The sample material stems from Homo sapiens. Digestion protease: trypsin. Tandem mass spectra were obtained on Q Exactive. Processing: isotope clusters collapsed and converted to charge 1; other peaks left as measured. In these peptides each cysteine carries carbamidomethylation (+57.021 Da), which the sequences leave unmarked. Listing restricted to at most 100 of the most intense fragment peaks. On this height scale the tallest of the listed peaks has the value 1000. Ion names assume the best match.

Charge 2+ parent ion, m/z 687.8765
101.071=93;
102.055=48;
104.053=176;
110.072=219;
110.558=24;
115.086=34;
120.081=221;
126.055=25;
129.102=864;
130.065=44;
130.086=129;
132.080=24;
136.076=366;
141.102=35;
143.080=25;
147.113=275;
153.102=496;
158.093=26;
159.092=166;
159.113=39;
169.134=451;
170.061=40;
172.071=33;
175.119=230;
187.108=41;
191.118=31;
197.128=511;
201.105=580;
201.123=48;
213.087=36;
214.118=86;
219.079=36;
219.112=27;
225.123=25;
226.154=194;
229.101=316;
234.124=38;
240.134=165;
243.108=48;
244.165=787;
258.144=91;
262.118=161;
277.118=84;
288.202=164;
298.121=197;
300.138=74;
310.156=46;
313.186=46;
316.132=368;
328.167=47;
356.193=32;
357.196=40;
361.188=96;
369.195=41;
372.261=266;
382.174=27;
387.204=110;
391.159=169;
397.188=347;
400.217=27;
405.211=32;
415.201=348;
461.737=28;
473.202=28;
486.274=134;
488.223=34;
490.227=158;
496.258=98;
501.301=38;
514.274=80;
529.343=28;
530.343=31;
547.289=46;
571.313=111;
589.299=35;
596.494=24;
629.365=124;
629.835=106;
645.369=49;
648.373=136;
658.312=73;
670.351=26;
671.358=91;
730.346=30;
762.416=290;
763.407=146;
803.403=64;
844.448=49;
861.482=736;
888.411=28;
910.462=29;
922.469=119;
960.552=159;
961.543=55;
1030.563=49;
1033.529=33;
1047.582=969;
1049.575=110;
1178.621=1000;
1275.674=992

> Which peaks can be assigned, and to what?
{"y1+ +K": 147.113, "y2+ +P": 244.165, "y3+ +K": 372.261, "y4+ +E": 501.301, "y5+ +F": 648.373, "y6+ +N": 762.416, "y7+ +V": 861.482, "y8+ +V": 960.552, "y9+ +S": 1047.582, "y10+ +M": 1178.621, "y11+ +P": 1275.674, "b2+ +VP": 197.128, "b3+ +M": 328.167, "b4+ +S": 415.201, "b5+ +V": 514.274, "y1-H2O+": 129.102, "y1-NH3+": 130.086, "y2-H2O+": 226.154, "y7-NH3+": 844.448, "y9-NH3+": 1030.563, "y11-NH3++": 629.835, "b3-H2O+": 310.156, "b4-H2O+": 397.188, "b5-H2O+": 496.258, "a2+": 169.134, "a4+": 387.204, "a5+": 486.274, "internal-SV-CO": 159.113, "internal-SV": 187.108, "internal-PM-CO": 201.105, "internal-VN": 214.118, "internal-MS": 219.079, "internal-PM": 229.101, "internal-NF-CO": 234.124, "internal-EK-H2O": 240.134, "internal-EK": 258.144, "internal-NF": 262.118, "internal-FE": 277.118, "internal-PMS-H2O": 298.121, "internal-VVN": 313.186, "internal-PMS": 316.132, "internal-VNF": 361.188, "internal-NFE": 391.159, "internal-SVVN": 400.217, "internal-FEK": 405.211, "internal-VNFE": 490.227, "imm(E)": 102.055, "imm(M)": 104.053, "imm(F)": 120.081}

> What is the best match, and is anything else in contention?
{"VPMSVVNFEKPK": "99%"}

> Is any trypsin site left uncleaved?
It has none.

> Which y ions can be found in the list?
y1, y2, y3, y4, y5, y6, y7, y8, y9, y10 and y11.